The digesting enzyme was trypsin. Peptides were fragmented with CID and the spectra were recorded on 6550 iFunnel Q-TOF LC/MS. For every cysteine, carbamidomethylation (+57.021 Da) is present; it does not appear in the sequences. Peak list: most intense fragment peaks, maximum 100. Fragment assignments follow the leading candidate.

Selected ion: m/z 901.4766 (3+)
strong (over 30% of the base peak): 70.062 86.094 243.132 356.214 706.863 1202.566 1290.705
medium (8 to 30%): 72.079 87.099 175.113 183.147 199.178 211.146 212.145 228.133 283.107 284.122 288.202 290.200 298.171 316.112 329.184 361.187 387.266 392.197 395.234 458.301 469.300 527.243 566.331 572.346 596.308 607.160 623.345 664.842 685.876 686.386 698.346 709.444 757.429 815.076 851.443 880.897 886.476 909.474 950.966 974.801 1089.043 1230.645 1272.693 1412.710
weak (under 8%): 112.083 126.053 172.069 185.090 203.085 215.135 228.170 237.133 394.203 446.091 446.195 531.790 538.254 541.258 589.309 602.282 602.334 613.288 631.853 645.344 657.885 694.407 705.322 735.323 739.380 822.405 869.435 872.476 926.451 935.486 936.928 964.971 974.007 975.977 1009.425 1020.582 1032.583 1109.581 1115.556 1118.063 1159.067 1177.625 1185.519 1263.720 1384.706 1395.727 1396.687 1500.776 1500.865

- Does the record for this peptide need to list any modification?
  Modifications to report: none.

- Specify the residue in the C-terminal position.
  Arginine (R).

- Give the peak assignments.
  706.863 is y13^2, 86.094 is imm L/I, 1290.705 is b12, 1202.566 is y11, 70.062 is imm P, 243.132 is b2, 356.214 is b3, 757.429 is y7, 72.079 is imm V, 1412.710 is y13, 698.346 is y13-NH3^2, 685.876 is b13-NH3^2, 1230.645 is y23^2, 387.266 is y3, 288.202 is y2, 886.476 is y8, 458.301 is y4, 1089.043 is y20^2, 1272.693 is b12-H2O, 87.099 is imm L/I isotope, 623.345 is b6-NH3, 686.386 is y6, 572.346 is y5, 316.112 is internal-DEA, 228.133 is internal-NL, 527.243 is internal-PISND, 469.300 is b4, 964.971 is b18-NH3^2, 1115.556 is y10, 237.133 is internal-VH, 869.435 is y8-NH3, 172.069 is internal-GN, 215.135 is a2, 1500.865 is b14

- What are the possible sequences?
  LEIIGNLVHDSVPISNDEANNAVIR (prob. 99%)

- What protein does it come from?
  serine--tRNA ligase (L484_001167, W9RWJ2, Morus notabilis), residues 105 to 129.